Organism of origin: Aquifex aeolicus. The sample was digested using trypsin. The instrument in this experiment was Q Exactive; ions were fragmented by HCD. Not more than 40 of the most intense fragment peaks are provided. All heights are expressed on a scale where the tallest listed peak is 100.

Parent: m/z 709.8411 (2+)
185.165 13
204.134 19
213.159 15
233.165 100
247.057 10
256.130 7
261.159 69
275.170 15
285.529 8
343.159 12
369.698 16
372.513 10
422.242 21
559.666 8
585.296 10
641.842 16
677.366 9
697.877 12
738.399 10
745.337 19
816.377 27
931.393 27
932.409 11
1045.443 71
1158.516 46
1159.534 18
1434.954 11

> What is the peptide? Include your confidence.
{"FLINDAC(+57.02)YFAGK": 0.99}

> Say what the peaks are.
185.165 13 ?
204.134 19 y(2)
213.159 15 ?
233.165 100 a(2)
247.057 10 ?
256.130 7 ?
261.159 69 b(2)
275.170 15 y(3)
285.529 8 ?
343.159 12 internal IND
369.698 16 ?
372.513 10 ?
422.242 21 y(4)
559.666 8 ?
585.296 10 y(5)
641.842 16 ?
677.366 9 ?
697.877 12 ?
738.399 10 ?
745.337 19 y(6)
816.377 27 y(7)
931.393 27 y(8)
932.409 11 ?
1045.443 71 y(9)
1158.516 46 y(10)
1159.534 18 ?
1434.954 11 ?